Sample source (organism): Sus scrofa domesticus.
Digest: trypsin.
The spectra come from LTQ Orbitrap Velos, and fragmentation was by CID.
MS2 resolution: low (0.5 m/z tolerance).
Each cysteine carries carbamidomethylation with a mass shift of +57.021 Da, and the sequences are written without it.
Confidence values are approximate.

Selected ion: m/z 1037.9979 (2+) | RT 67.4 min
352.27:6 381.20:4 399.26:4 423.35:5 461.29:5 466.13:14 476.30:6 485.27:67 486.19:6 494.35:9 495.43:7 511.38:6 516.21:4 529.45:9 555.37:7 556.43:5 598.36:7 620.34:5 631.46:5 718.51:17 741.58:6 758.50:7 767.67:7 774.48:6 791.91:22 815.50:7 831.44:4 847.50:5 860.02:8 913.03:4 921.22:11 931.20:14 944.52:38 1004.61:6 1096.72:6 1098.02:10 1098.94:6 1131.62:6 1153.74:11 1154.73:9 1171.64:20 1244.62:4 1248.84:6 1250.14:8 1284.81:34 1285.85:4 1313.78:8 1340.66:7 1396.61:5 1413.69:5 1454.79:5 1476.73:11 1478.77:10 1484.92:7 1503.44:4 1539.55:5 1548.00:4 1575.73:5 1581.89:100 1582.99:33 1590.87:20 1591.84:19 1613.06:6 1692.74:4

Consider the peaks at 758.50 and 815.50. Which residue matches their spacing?
Peak-to-peak difference 57.00; matches glycine (G), residue mass 57.02.

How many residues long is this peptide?
Its length is 19 residues.

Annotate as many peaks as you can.
485.27 [y_5] | 598.36 [y_6 +I] | 758.50 [y_7 +C] | 815.50 [y_8 +G] | 944.52 [y_9 +E] | 1171.64 [y_11 +QV] | 1284.81 [y_12 +I] | 1413.69 [y_13 +E] | 1484.92 [y_14 +A] | 1581.89 [y_15 +P] | 913.03 [y_17(2+) +GW] | 494.35 [b_4] | 1131.62 [b_10] | 1590.87 [b_14] | 1153.74 [y_11-18] | 476.30 [b_4-18] | 1004.61 [a_9] | 486.19 [y_5 iso1] | 1154.73 [y_11-18 iso1] | 1285.85 [y_12 iso1] | 1582.99 [y_15 iso1] | 1591.84 [b_14 iso1]

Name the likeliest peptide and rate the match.
YSGWPAEIQVEGCIPKGPS, probability 99%

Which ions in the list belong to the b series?
b4, b10 and b14.